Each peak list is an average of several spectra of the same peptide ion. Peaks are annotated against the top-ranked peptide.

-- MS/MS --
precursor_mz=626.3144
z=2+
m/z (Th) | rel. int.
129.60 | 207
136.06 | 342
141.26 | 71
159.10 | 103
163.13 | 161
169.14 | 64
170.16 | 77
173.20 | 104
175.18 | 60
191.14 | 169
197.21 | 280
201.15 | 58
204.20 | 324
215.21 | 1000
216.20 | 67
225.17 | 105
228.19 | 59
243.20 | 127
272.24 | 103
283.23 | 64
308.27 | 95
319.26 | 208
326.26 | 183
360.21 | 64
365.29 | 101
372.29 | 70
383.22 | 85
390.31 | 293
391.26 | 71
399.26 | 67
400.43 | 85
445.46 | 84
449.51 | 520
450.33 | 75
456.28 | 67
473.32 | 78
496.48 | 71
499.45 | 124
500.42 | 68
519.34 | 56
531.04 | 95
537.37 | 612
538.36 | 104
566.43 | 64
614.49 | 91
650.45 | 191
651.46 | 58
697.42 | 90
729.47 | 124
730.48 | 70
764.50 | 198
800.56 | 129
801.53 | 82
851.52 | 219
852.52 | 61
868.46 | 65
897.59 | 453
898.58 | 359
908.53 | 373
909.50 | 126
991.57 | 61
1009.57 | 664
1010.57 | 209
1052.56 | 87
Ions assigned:
y2: 204.20
y3: 319.26
y4: 390.31
y5: 537.37
y6: 650.45
y7: 764.50
y8: 851.52
y9: 908.53
y10: 1009.57
b2: 243.20
y4-18: 372.29
y5-18: 519.34
y10-18: 991.57
b2-18: 225.17
b3-18: 326.26
b4-18: 383.22
b7-18: 697.42
a2: 215.21
y4+i: 391.26
y5+i: 538.36
y6+i: 651.46
y8+i: 852.52
y9+i: 909.50
y10+i: 1010.57
Best match: EITGSNIFADGK
Chance of being right: 0.99
Mods: none; Calculated mass: 1250.6143 Da; Residues whose order the peaks leave open: E1-I2, G11-K12

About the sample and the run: This sample is of Zea mays origin. Fragmentation = HCD. MS2 resolution: low (0.5 m/z tolerance).